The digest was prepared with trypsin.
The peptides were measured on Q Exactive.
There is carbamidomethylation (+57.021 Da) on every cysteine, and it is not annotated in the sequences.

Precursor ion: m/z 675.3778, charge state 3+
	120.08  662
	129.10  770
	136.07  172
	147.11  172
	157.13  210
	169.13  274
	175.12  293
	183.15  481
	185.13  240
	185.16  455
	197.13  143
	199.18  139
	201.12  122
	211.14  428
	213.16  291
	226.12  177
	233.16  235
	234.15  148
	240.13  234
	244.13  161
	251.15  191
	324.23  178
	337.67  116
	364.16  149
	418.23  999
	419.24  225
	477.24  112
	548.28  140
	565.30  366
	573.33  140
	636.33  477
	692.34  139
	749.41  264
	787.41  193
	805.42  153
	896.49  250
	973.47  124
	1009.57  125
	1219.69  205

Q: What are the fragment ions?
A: 147.11 is y1 +K | 234.15 is y2 +S | 418.23 is y4 +PS | 565.30 is y5 +F | 636.33 is y6 +A | 749.41 is y7 +I | 896.49 is y8 +F | 1009.57 is y9 +L | 1219.69 is y11 +PL | 692.34 is b6 | 805.42 is b7 +I | 129.10 is y1-H2O | 548.28 is y5-NH3 | 240.13 is b2-H2O | 337.67 is b6-H2O++ | 787.41 is b7-H2O | 157.13 is int(IA-CO) | 183.15 is int(IP-CO) | 185.13 is int(IA) | 211.14 is int(IP) | 251.15 is int(HI) | 324.23 is int(IPL) | 477.24 is int(PEHI) | 120.08 is imm. F

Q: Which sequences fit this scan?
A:
1) EKAPEHIPLLFIAFPSSK [0.99]

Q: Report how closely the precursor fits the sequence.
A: The theoretical value, m/z 675.3787, yields a relative error of -1.3 ppm.

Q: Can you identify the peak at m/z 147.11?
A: The annotation at m/z 147.11 is y1, which stands for the last residue (K), charge 1+.

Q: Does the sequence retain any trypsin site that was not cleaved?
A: The peptide has 1, after K2.

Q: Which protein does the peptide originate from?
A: All-trans-retinol 13,14-reductase (Retsat, A0ABK0LTG2), residues 428 to 445.